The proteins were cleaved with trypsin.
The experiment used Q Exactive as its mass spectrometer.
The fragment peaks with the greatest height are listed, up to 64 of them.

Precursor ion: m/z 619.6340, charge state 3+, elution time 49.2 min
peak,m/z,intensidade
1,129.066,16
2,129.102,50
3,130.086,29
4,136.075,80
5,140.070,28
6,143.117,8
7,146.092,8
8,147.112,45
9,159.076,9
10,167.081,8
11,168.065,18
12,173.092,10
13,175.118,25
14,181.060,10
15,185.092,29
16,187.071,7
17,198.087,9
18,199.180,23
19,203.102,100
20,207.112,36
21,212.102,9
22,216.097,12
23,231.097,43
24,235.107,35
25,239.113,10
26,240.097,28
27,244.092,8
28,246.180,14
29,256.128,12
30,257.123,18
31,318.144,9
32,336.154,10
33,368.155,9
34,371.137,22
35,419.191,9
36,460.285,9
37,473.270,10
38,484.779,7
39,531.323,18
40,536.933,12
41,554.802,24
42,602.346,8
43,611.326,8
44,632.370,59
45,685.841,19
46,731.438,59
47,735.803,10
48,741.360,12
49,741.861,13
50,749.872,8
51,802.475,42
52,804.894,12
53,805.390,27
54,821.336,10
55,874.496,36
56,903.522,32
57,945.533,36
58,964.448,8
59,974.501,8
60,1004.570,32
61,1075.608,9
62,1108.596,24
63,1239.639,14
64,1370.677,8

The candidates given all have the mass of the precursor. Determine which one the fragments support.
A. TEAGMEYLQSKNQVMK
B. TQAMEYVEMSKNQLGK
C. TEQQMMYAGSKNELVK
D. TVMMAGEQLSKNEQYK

Choice C (TEQQMMYAGSKNELVK). b and y ions matched to peaks: 4 for A, 1 for B, 13 for C and 1 for D.

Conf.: near certain
Peak labels: {"203.10": "a2", "136.08": "immonium Y", "129.10": "y1-H2O", "147.11": "y1", "231.10": "b2", "945.53": "y9", "874.50": "y8", "130.09": "y1-NH3", "805.39": "y14-NH3++", "554.80": "y10++", "1108.60": "y10", "685.84": "y12++", "257.12": "int(QQ)", "129.07": "int(AG)", "246.18": "y2", "1239.64": "y11", "741.86": "y13-NH3++ isotope", "741.36": "y13-NH3++", "216.10": "int(AGS)", "804.89": "y14-H2O++", "473.27": "y9++", "198.09": "int(AGS-H2O)", "244.09": "int(NE)", "1370.68": "y12", "749.87": "y13++", "602.35": "y5"}
Probable second peptide in the scan: YATTAVTASVVR (2+), giving y1 175.12, b2 235.11, b3 336.15, y4 460.29, y5 531.32, y6 632.37, y7 731.44, y8 802.48, y9 903.52, y10 1004.57, y11 1075.61